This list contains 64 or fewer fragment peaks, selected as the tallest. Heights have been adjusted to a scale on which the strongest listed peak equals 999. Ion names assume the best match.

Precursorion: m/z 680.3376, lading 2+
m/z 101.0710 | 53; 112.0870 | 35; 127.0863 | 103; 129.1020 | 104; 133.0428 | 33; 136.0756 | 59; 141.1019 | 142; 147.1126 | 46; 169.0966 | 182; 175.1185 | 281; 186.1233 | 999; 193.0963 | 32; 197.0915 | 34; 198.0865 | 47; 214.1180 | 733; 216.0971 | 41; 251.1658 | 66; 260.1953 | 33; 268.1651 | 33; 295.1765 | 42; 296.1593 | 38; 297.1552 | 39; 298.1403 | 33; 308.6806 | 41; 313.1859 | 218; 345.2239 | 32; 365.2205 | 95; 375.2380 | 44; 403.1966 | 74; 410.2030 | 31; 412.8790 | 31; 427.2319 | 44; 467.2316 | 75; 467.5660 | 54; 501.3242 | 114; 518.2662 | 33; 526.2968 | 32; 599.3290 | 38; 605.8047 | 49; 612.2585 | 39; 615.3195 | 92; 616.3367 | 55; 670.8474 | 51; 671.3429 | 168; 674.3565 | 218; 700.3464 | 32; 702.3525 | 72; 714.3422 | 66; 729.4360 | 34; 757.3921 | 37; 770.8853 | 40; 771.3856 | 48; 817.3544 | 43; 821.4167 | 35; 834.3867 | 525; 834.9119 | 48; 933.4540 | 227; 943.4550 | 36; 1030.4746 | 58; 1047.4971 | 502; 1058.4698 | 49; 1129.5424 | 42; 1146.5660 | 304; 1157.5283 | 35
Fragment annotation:
* 186.1233 = a2
* 214.1180 = b2
* 834.3867 = y7
* 1047.4971 = y9
* 1146.5660 = y10
* 175.1185 = y1
* 933.4540 = y8
* 313.1859 = b3
* 674.3565 = y6
* 671.3429 = precursor-H2O^2
* 467.2316 = y8^2
* 1030.4746 = y9-NH3
* 101.0710 = imm(Q)
* 198.0865 = internal QS-H2O
* 427.2319 = b4
* 375.2380 = y3
* 817.3544 = y7-NH3
* 1129.5424 = y10-NH3
* 295.1765 = b3-H2O
* 216.0971 = internal QS
* 296.1593 = b3-NH3
* 599.3290 = y5-H2O
* 112.0870 = imm(R-NH3)
* 197.0915 = b2-NH3
* 133.0428 = imm(C(cam))
* 526.2968 = b5
* 410.2030 = b4-NH3
Best candidate: NVVNVC[Carbamidomethyl]GNQSIR (0.90)
Calculated mass: 1358.6725 Da
Precursor error: -8.7 ppm
Explained intensity: 69%
Cleavages seen: 7 of 11
From protein: Eosinophil cationic protein (RNASE3, P12724)
Location: 77-88
Measured neutral mass: 1358.661 Da
Specificity: one end was not made by the enzyme

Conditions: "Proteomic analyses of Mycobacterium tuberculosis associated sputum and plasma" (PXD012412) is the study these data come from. Species in the dataset: Mycobacterium tuberculosis and Homo sapiens. Experimental condition: extract: FASP tryptic digest. Proteolytic enzyme: trypsin. Instrument = Q Exactive; fragmentation = HCD.